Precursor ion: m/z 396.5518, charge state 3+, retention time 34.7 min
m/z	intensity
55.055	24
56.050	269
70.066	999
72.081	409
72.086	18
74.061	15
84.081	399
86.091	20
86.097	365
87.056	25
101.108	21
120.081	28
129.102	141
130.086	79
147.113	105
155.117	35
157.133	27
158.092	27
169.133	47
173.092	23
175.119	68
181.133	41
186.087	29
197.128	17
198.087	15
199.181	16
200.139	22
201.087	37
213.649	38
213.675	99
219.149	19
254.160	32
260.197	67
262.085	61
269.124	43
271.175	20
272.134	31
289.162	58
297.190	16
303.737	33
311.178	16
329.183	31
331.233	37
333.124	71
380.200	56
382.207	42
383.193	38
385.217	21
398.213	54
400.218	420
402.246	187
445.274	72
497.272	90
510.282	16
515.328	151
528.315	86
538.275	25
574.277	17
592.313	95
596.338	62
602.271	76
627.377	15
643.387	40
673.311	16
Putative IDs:
- RPGSM[Oxidation]GAIINR, 90%
Modified residues: oxidation on M5; Calculated mass: 1186.6241 Da; Matched intensity: 40%; Cleavages seen: 8 of 10; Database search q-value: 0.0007; Protein match: Large ribosomal subunit protein uL3 (rplC, A0A3F3H460); Location: 141-151; Species: Fructobacillus tropaeoli; Order not shown by the fragments: R1-P2, G3-S4
Ion assignments: 70.066 [imm(P)], 86.097 [imm(L/I)], 87.056 [imm(N)], 158.092 [y1-NH3], 175.119 [y1], 254.160 [b2], 272.134 [y2-NH3], 289.162 [y2], 380.200 [b4-H2O], 385.217 [y3-NH3], 398.213 [b4], 402.246 [y3], 515.328 [y4], 538.275 [b6-CH4SO], 574.277 [a6], 602.271 [b6], 643.387 [y6], 673.311 [b7]
Looks chimeric with: KAEAPVM[Oxidation]NALK [z=3] - 147.113 [y1], 200.139 [b2], 260.197 [y2], 329.183 [b3], 331.233 [y3], 400.218 [b4], 445.274 [y4], 497.272 [b5], 592.313 [y5], 596.338 [b6]

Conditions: Sample from Fructobacillus tropaeoli. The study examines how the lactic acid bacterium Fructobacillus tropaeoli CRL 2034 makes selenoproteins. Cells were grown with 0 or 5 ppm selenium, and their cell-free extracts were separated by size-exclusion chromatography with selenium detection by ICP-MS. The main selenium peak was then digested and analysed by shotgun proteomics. Sample details: strain: CRL 2034; material: cell-free extract; medium: MRSf; time: 24 h growth; extract: size-exclusion chromatography selenium peak fraction, trypsin digest. Proteolytic enzyme: trypsin. MS2 spectra: HCD, acquired on Q Exactive HF.